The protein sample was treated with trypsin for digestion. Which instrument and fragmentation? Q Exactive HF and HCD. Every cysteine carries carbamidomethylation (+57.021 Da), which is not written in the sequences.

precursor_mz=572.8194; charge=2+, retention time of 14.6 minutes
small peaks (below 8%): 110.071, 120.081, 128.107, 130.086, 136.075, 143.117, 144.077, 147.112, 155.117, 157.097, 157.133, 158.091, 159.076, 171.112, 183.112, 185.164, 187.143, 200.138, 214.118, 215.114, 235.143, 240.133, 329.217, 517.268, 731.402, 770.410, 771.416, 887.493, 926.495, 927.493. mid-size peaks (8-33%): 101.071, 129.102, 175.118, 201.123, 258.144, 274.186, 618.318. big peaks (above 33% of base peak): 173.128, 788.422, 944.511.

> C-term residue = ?
Arginine [R].

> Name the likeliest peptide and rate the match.
TVGVGLTNEVR (confidence 0.99)

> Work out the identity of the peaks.
129.10 → int VG-CO
143.12 → int GL-CO
157.10 → int VG
158.09 → y1-NH3
171.11 → int GL
173.13 → a2
175.12 → y1
183.11 → b2-H2O
201.12 → b2
214.12 → int GVG
240.13 → b3-H2O
258.14 → b3
274.19 → y2
517.27 → y4
618.32 → y5
731.40 → y6
770.41 → y7-H2O
788.42 → y7
887.49 → y8
926.50 → y9-H2O
927.49 → y9-NH3
944.51 → y9

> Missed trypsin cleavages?
There are none.

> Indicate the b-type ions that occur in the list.
b2 and b3.

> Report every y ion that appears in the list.
y1, y2, y4, y5, y6, y7, y8 and y9.